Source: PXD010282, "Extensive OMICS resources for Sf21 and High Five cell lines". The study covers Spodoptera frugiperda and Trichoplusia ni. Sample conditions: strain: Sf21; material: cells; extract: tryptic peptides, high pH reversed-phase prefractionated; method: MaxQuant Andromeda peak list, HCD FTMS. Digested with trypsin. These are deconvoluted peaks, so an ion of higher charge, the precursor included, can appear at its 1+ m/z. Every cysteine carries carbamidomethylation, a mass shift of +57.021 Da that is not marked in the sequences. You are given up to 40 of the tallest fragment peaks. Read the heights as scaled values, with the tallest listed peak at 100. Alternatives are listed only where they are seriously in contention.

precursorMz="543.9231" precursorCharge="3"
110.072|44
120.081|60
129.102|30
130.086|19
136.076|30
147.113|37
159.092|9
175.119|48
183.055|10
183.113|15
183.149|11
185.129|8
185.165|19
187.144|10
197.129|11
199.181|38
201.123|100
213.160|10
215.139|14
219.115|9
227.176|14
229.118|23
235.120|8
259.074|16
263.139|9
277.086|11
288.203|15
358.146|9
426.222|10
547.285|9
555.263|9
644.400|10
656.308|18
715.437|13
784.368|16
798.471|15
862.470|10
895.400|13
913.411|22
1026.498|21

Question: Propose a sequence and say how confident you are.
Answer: DLEM[Oxidation]VLEQTENHR
Est. probability: 99%
Competing matches: -

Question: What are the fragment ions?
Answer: 175.119 -> y(1)+, 426.222 -> y(3)+, 555.263 -> y(4)+, 656.308 -> y(5)+, 784.368 -> y(6)+, 913.411 -> y(7)+, 1026.498 -> y(8)+, 229.118 -> b(2)+, 895.400 -> y(7)-H2O+, 201.123 -> a(2)+, 185.165 -> int(VL-CO), 213.160 -> int(VL), 259.074 -> int(EM[Oxidation]-H2O), 277.086 -> int(EM[Oxidation]), 110.072 -> immonium H

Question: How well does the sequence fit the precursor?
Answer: With a calculated m/z of 543.9228, the error comes to +0.6 ppm.